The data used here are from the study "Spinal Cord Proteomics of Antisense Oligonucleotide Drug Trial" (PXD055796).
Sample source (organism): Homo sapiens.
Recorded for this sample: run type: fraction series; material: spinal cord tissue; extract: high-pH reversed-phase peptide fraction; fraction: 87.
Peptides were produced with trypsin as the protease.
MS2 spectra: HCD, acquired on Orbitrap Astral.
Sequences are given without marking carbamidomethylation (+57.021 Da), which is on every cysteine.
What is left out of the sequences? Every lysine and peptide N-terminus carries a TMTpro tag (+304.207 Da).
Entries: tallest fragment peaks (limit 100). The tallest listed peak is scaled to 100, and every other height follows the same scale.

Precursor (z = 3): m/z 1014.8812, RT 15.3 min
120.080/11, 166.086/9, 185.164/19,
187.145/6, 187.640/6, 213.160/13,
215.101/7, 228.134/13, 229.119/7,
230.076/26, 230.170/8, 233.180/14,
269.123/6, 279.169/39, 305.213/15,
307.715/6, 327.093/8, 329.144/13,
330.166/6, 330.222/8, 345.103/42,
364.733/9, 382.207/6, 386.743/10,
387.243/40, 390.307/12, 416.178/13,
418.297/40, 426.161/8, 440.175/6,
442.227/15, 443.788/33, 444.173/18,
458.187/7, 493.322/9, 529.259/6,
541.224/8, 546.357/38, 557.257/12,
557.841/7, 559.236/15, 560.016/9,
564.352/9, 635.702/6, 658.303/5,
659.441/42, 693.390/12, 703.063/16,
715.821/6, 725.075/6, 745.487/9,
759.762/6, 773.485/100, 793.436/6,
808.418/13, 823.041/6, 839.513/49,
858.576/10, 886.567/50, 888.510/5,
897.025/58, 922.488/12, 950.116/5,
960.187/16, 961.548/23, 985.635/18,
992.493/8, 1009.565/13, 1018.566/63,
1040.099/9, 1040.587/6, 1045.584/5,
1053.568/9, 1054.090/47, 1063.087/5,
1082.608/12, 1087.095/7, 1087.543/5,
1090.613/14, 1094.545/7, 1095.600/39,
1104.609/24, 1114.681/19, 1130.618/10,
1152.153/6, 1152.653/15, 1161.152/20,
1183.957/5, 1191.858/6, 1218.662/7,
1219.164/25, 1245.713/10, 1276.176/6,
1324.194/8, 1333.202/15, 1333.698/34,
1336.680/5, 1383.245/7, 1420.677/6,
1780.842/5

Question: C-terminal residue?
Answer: Phenylalanine, written F.

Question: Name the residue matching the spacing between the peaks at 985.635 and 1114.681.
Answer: gap=129.046; residue=glutamate (E); residue mass=129.043

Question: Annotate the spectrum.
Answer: 166.086 (y1 +F), 279.169 (y2 +L), 418.297 (b1 +L), 546.357 (b2 +Q), 659.441 (b3 +L), 773.485 (b4 +N), 886.567 (b5 +I), 985.635 (b6 +V), 1114.681 (b7 +E), 1245.713 (b8 +M), 839.513 (b9²⁺ +K), 897.025 (b10²⁺ +D), 961.548 (b11²⁺ +E), 1018.566 (b12²⁺ +N), 1054.090 (b13²⁺ +A), 1104.609 (b14²⁺ +T), 1161.152 (b15²⁺ +L), 1218.662 (b16²⁺ +D), 1333.202 (b19²⁺ +GGD), 888.510 (b10-NH3²⁺), 1009.565 (b12-H2O²⁺), 1045.584 (b13-NH3²⁺), 1095.600 (b14-H2O²⁺), 1152.153 (b15-H2O²⁺), 1324.194 (b19-H2O²⁺), 390.307 (a1), 745.487 (a4), 858.576 (a5), 185.164 (int(IV-CO)), 213.160 (int(IV)), 215.101 (int(DV)), 228.134 (int(LN)), 229.119 (int(VE)), 230.076 (int(DGG)), 329.144 (int(GGDV)), 330.166 (int(TLD)), 345.103 (int(DGGD)), 416.178 (int(ENAT)), 564.352 (int(MK)), 693.390 (int(EMK)), 808.418 (int(EMKD)), 120.080 (imm F), 305.213 (intact tag), 1152.653 (b15-H2O²⁺ isotope), 1333.698 (b19²⁺ isotope)

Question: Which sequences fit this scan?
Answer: {"LQLNIVEMKDENATLDGGDVLF": "high"}

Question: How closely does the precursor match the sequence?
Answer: From the calculated m/z, 1014.8820, an error of -0.7 ppm follows.

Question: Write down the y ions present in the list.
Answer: y1 and y2.

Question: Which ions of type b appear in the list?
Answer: b1, b2, b3, b4, b5, b6, b7, b8, b9, b10, b11, b12, b13, b14, b15, b16 and b19.

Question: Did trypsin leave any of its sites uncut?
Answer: Total missed: 1 (after K9).